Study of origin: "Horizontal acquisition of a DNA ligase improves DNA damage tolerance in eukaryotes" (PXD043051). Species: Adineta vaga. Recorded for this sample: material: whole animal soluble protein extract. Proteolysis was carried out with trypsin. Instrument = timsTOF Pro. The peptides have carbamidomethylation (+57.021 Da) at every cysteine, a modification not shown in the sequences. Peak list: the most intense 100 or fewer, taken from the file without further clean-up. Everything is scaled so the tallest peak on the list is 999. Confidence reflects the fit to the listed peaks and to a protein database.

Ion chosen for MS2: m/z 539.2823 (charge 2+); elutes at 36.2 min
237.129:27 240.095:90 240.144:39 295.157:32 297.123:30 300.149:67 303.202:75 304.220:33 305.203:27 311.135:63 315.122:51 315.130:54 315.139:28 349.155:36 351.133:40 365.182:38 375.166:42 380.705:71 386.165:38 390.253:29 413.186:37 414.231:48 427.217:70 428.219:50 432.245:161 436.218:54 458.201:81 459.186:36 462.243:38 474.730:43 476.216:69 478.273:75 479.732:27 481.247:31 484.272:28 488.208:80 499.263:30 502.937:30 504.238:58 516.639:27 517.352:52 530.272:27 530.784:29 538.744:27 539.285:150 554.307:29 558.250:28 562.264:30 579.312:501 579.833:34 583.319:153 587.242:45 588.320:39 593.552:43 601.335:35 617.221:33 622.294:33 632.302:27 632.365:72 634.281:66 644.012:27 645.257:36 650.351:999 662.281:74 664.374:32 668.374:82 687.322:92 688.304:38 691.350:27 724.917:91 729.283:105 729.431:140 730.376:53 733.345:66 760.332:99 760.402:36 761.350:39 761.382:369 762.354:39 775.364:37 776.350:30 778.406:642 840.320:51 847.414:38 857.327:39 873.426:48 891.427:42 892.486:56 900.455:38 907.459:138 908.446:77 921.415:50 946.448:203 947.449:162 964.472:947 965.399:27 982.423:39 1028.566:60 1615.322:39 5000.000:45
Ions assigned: 303.202 = y3, 432.245 = y4, 579.312 = y5, 650.351 = y6, 778.406 = y7, 907.459 = y8, 964.472 = y9, 775.364 = b7, 414.231 = y4-H2O, 760.402 = y7-H2O, 761.382 = y7-NH3, 380.705 = y7-H2O²⁺, 530.272 = p-H2O²⁺, 539.285 = p²⁺, 315.130 = int. GEQ, 386.165 = int. GEQA, 476.216 = int. EQAF
Candidates, best first:
#1 LGEQAFEVGK, 99%
PTMs: none; Elemental formula: C48H76N12O16; Error: -0.2 ppm; Intensity explained: 50%; Cleavages seen: 7 of 9; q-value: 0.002